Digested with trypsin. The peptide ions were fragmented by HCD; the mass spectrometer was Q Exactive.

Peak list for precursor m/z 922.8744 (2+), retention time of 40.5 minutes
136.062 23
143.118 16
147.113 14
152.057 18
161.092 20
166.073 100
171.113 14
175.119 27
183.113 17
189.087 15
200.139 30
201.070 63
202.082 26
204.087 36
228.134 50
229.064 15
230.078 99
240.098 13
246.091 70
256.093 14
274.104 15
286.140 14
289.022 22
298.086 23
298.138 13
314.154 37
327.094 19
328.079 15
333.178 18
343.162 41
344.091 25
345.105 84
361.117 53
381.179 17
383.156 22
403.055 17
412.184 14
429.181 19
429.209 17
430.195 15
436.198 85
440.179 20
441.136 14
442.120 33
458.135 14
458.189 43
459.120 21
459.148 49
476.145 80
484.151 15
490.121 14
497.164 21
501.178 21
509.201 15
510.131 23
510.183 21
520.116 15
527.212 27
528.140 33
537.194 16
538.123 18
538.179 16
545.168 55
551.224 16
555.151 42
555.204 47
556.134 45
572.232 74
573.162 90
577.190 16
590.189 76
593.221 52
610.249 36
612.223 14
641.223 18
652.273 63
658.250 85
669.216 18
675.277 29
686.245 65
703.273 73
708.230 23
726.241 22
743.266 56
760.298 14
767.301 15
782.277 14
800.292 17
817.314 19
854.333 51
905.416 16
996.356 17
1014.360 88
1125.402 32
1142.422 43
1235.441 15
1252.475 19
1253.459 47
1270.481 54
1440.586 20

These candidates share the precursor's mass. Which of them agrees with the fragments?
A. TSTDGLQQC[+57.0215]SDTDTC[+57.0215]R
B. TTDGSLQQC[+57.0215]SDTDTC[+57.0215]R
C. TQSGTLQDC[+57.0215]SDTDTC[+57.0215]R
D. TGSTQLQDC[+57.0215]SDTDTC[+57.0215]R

The answer is TSTDGLQQC[+57.0215]SDTDTC[+57.0215]R, option A.

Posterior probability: 99%
Assignments: [(161.09, "a2"), (175.12, "y1"), (189.09, "b2"), (436.20, "y3"), (551.22, "y4"), (652.27, "y5"), (767.30, "y6"), (854.33, "y7"), (996.36, "y8-18"), (1014.36, "y8"), (1125.40, "y9-17"), (1142.42, "y9"), (1252.48, "y10-18"), (1253.46, "y10-17"), (1270.48, "y10"), (1440.59, "y12")]